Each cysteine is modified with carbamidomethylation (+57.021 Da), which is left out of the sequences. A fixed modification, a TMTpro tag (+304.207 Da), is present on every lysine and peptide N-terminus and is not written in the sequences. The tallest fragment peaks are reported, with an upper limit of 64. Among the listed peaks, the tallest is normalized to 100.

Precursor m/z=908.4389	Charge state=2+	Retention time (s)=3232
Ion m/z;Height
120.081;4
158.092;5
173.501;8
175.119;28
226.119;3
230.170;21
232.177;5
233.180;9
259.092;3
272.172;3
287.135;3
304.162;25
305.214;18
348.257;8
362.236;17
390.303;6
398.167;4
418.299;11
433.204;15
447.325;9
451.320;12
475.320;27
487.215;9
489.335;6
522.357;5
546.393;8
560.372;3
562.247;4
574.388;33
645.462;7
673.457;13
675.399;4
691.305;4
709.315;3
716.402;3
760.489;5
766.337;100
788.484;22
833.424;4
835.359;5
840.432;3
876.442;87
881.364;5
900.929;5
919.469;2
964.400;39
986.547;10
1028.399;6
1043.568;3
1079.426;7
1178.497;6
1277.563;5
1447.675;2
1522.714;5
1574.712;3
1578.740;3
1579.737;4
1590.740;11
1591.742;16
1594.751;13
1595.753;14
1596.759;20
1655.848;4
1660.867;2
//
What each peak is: 766.34 (y6), 876.44 (prec-CH4SO^2), 964.40 (y8-CH4SO), 574.39 (b3), 175.12 (y1), 475.32 (b2), 304.16 (y2), 788.48 (b5), 305.21 (cleaved tag), 362.24 (b1), 433.20 (y3), 673.46 (b4), 986.55 (b7-CH4SO), 447.33 (a2), 546.39 (a3), 645.46 (a4), 1079.43 (y9-CH4SO), 1028.40 (y8), 1178.50 (y10-CH4SO), 1277.56 (y11-CH4SO), 760.49 (a5), 158.09 (y1-NH3), 881.36 (y7), 562.25 (y4), 691.31 (y5-H2O), 120.08 (Imm-F), 259.09 (int EE), 709.32 (y5), 287.14 (y2-NH3), 1043.57 (b8-CH4SO)
Candidates:
#1 GLVVDM[Oxidation]DGFEEER: 0.99
Modified residues: oxidation on M6; Theoretical neutral mass: 1814.8681 Da; Mass error: -2.7 ppm; Bond coverage: 12 of 12; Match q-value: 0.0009; Protein: Alanine--tRNA ligase, cytoplasmic (Aars1, P50475); Protein positions: 433-445; Order not shown by the fragments: none

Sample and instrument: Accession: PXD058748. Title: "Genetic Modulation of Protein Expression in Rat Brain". The sample under study is from Rattus norvegicus. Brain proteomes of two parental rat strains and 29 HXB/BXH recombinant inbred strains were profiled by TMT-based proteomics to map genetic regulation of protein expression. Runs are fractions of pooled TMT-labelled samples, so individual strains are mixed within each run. The sample: material: whole brain. Proteolysis: trypsin. Measured on Orbitrap Fusion (HCD).